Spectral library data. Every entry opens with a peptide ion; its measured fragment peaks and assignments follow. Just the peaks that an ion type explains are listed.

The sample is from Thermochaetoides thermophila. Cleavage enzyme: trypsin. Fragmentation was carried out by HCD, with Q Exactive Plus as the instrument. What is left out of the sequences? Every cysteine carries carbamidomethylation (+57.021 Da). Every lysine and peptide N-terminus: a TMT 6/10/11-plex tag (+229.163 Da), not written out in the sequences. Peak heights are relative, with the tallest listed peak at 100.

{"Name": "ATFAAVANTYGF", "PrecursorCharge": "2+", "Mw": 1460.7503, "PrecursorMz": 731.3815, "peak_mz": [120.08, 136.08, 166.09, 186.09, 198.09, 216.10, 221.09, 223.11, 230.17, 237.12, 265.12, 269.12, 287.13, 301.21, 386.17, 402.25, 549.32, 592.36, 620.36, 663.40, 691.40, 762.47, 790.46, 861.50, 975.54, 1058.58, 1076.59], "y": [9, 30, 5, 4, 9, 7, 6, 5, 12, 7, 3, 10, 5, 4, 3, 4, 7, 3, 31, 4, 100, 6, 63, 41, 15, 10, 6], "annotation": ["imm(F)", "imm(Y)", "y1+", "internal AN", "internal NT-H2O", "internal NT", "internal YG", "y2+", "whole tag", "internal TY-CO", "internal TY", "internal ANT-H2O", "internal ANT", "b1+", "y3+", "b2+", "b3+", "a4+", "b4+", "a5+", "b5+", "a6+", "b6+", "b7+", "b8+", "b9-H2O+", "b9+"]}
Confidence: almost certain, 99%